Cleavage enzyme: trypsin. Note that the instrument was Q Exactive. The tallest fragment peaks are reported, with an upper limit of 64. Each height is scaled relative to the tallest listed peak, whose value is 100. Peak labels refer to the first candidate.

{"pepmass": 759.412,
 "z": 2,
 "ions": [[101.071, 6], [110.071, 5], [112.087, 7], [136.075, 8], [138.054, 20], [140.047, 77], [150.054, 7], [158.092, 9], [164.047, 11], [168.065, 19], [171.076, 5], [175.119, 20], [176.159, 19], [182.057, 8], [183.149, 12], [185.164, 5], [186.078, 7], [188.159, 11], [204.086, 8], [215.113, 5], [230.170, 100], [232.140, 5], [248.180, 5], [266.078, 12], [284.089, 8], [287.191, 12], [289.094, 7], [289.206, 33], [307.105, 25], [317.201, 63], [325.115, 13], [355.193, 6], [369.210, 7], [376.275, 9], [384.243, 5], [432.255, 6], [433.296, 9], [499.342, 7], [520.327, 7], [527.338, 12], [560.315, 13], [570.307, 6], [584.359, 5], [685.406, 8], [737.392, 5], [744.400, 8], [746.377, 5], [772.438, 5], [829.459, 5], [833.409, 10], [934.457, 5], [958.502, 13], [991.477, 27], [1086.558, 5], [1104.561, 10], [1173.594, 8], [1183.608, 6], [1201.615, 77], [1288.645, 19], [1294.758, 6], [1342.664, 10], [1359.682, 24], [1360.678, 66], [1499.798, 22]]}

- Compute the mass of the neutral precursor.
  It comes to 1516.809 Da, via (m/z − 1.00728) × 2.

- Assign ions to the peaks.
  m/z 175.12: y1
m/z 232.14: y2
m/z 432.26: y4
m/z 560.32: y5
m/z 746.38: y7
m/z 833.41: y8
m/z 934.46: y9
m/z 991.48: y10
m/z 1104.56: y11
m/z 1201.62: y12
m/z 317.20: b1
m/z 527.34: b3
m/z 584.36: b4
m/z 685.41: b5
m/z 772.44: b6
m/z 829.46: b7
m/z 958.50: b8
m/z 1086.56: b9
m/z 1173.59: b10
m/z 158.09: y1-NH3
m/z 215.11: y2-NH3
m/z 1183.61: y12-H2O
m/z 289.21: a1
m/z 499.34: a3
m/z 369.21: internal PIGT
m/z 101.07: immonium Q
m/z 112.09: immonium R-NH3
m/z 230.17: intact tag

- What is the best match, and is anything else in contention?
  {"(+229.16)-SPIGTSGEQSLGR": "almost certain, 99%"}

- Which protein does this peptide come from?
  Uncharacterized protein (NEMVEDRAFT_v1g129046, A7SRN9), residues 498 to 510; the same sequence is also encoded elsewhere (other genes: 1).

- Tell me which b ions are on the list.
  b1, b3, b4, b5, b6, b7, b8, b9 and b10.

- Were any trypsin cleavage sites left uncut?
  None.